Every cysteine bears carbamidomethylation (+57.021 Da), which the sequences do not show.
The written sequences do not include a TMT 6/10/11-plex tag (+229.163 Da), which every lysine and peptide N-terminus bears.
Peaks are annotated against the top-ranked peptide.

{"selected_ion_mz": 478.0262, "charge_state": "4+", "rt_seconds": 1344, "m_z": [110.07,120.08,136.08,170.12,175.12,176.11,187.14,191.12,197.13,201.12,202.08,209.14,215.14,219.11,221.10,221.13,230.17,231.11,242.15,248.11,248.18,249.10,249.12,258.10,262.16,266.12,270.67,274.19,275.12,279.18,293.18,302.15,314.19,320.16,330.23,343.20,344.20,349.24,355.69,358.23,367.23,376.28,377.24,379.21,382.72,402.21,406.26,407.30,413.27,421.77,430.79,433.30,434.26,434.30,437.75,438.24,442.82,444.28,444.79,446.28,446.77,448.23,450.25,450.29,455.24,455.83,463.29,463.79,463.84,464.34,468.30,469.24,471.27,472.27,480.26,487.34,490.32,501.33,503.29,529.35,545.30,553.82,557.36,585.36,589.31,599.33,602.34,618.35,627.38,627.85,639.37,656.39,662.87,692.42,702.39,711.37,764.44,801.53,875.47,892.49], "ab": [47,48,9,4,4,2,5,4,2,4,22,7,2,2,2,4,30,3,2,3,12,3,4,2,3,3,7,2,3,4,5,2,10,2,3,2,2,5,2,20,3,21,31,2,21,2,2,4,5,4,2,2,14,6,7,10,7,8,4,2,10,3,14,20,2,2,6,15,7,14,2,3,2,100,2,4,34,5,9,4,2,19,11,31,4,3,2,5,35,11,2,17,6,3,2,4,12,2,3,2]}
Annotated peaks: 110.07 immonium H | 120.08 immonium F | 187.14 internal TL-CO | 191.12 internal AF-CO | 197.13 internal TL-H2O | 215.14 internal TL | 219.11 internal AF | 221.13 internal FT-CO | 230.17 tag ion | 231.11 internal FT-H2O | 242.15 internal LQ | 249.12 internal FT | 266.12 internal QH | 275.12 internal HH | 302.15 internal AFT-H2O | 314.19 y3^2 | 320.16 internal AFT | 330.23 a1 | 343.20 internal TLQ | 358.23 b1 | 376.28 y1 | 379.21 internal LQH | 382.72 y4^2 | 438.24 y5-NH3^2 | 444.28 a2 | 455.24 b2-NH3 | 472.27 b2 | 480.26 internal TLQH | 490.32 y2 | 503.29 y6^2 | 545.30 y7-NH3^2 | 553.82 y7^2 | 557.36 a3 | 585.36 b3 | 618.35 y8-H2O^2 | 627.38 y3 | 639.37 b4-NH3 | 656.39 b4 | 662.87 y9^2 | 764.44 y4 | 875.47 y5-NH3 | 892.49 y5
Best candidate: QNLAFTLQHHNK
Posterior probability: 0.99
Next best: nothing close
PTMs: only the fixed ones; Chemical formula: C80[13C]8H139N23[15N]2O22; Calculated mass: 1908.0736 Da; Bond coverage: 11 of 11; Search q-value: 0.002; Source protein: ATP-binding cassette domain-containing protein (EU348_21820, A0A411DTJ7); Residues: 116-127

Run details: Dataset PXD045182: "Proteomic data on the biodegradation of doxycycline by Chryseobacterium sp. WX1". Origin (species): Chryseobacterium sp. P567. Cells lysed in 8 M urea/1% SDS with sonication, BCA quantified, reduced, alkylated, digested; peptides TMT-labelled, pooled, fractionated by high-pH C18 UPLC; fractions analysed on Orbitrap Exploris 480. The sample: strain: WX1; material: cells; time: 24 h; medium: doxycycline degradation medium. Proteolytic enzyme: trypsin. Acquisition: HCD on Orbitrap Exploris 480.